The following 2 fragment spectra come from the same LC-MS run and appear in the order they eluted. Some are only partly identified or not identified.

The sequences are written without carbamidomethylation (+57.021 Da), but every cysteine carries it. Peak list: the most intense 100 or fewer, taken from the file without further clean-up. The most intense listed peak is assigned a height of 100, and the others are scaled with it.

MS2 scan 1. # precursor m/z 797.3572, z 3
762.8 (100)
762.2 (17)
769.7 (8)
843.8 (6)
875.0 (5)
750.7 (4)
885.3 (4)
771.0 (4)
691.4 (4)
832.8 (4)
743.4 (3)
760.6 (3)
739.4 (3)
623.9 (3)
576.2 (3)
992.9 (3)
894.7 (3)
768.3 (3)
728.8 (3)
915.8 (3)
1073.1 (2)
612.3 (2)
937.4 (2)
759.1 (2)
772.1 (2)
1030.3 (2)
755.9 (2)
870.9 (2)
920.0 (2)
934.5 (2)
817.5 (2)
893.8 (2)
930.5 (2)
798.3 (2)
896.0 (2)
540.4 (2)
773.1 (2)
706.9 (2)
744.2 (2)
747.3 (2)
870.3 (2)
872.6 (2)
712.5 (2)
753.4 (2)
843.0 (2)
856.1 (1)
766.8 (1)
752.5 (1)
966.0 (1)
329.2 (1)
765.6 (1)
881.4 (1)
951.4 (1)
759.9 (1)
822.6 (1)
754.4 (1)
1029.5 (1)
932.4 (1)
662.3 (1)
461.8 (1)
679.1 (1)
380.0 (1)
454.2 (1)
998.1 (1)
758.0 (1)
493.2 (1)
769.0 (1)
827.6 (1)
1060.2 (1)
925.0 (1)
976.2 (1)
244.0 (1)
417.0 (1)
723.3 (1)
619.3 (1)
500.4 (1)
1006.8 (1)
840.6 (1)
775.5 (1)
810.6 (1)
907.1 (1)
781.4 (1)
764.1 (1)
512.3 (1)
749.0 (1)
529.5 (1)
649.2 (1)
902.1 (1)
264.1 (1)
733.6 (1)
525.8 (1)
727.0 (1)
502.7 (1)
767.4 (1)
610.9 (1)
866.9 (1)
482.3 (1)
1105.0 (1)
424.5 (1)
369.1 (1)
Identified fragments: no ion series assigned
Candidates: unidentified

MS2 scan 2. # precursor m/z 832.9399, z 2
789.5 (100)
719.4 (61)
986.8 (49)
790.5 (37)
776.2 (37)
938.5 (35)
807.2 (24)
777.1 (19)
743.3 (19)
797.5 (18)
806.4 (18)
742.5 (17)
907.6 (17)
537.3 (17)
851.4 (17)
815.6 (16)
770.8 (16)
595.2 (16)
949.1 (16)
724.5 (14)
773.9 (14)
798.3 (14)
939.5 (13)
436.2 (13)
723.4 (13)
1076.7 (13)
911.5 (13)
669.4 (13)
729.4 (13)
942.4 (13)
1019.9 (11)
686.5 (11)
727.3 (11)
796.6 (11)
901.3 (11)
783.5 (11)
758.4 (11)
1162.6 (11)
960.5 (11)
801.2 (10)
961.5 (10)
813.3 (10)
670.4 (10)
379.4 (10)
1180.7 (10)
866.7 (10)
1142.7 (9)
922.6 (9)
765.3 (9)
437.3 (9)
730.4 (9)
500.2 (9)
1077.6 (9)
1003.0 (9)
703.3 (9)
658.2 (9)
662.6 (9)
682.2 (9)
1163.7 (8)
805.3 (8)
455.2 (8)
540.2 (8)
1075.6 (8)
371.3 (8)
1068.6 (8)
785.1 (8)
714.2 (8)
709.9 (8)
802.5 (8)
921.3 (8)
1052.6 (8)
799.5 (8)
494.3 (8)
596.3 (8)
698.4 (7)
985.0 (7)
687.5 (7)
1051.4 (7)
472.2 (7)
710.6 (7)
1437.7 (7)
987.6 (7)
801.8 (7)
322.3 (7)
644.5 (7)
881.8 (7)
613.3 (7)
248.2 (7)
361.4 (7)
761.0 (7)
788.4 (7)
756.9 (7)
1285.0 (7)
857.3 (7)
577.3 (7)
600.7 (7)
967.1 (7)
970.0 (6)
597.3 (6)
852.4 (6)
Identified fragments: no ion series assigned
Candidates: none found

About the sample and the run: The sample is from Homo sapiens. Nuclear extracts of about 2x10^8 38HK cells; tandem affinity purification on IgG Sepharose, TEV cleavage, then calmodulin Sepharose elution; LC-MS/MS on an LTQ Orbitrap Elite, three injections per sample. Enzyme: trypsin. The mass spectrometer used was LTQ Orbitrap Elite, with CID as the fragmentation method. Low-resolution MS/MS; allow 0.5 m/z on fragment masses.